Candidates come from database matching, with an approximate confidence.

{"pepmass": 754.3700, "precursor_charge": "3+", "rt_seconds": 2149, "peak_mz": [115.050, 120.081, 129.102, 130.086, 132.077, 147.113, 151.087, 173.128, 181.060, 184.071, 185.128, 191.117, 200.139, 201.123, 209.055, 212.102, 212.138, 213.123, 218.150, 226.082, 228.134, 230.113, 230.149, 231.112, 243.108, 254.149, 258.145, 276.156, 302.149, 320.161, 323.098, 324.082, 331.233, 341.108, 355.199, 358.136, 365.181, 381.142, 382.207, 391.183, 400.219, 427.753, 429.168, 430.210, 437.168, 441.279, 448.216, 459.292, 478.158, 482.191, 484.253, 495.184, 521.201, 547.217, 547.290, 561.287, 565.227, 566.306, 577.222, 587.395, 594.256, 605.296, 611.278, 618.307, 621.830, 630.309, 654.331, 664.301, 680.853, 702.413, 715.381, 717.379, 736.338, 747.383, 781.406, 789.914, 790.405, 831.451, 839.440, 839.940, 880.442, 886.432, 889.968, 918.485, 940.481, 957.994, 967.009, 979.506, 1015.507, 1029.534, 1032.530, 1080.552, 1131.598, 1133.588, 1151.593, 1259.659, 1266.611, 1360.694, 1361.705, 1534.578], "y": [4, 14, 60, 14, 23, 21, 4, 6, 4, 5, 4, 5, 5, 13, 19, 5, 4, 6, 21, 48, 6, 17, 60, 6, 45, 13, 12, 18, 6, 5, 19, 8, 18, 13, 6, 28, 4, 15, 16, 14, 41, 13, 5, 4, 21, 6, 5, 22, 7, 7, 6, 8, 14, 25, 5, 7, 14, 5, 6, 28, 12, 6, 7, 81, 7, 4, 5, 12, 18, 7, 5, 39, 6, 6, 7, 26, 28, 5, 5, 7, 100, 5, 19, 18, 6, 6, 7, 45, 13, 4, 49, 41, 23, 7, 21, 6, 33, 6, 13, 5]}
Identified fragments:
y8+ 880.442
y6+ 618.307
y1-H2O+ 129.102
y9+ 979.506
y10+ 1080.552
y7+ 717.379
y12+ 1266.611
internal NQD 358.136
y1+ 147.113
y11+ 1151.593
y2+ 276.156
y3+ 391.183
y1-NH3+ 130.086
y2-H2O+ 258.145
y11-H2O+ 1133.588
y5+ 561.287
internal GGL 228.134
internal GPIS 355.199
internal YVG 320.161
Rank 1: (ac)-AGPISERNQDATVYVGGLDEK
Estimated probability: 99%
Mods: acetylation on the N-terminus; Mass error: -4.0 ppm; Matched intensity: 35%; Backbone bonds with an ion: 11 of 20; Organism: Homo sapiens; Precursor neutral mass: 2260.088 Da; Order taken from the database: A1-Q9, G17-L18

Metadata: Sample source (organism): Homo sapiens. The data were collected using HCD fragmentation.